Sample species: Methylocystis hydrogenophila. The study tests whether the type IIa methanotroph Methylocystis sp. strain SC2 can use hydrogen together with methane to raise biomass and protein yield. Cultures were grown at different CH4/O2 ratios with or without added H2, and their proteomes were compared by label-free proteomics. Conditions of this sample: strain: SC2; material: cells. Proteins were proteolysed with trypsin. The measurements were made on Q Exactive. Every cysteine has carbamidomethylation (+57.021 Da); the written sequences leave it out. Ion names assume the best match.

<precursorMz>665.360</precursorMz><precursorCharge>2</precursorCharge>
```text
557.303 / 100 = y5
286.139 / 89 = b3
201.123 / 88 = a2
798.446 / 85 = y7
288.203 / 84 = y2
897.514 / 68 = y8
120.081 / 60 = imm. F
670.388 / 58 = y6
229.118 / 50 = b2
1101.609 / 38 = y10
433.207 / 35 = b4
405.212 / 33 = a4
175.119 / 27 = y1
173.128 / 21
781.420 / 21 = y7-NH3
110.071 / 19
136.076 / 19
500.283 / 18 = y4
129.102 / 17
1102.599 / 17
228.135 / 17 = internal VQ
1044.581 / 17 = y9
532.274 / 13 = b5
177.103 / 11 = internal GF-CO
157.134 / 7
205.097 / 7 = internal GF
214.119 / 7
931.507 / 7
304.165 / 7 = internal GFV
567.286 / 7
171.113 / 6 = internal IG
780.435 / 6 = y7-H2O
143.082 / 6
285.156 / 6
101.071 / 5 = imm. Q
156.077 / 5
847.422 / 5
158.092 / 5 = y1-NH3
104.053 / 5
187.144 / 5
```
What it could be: {"DIGFVQIGPDIR": "99%"}
Theoretical neutral mass: 1328.7089 Da; Bond coverage: 9 of 11; Measured neutral mass: 1328.705 Da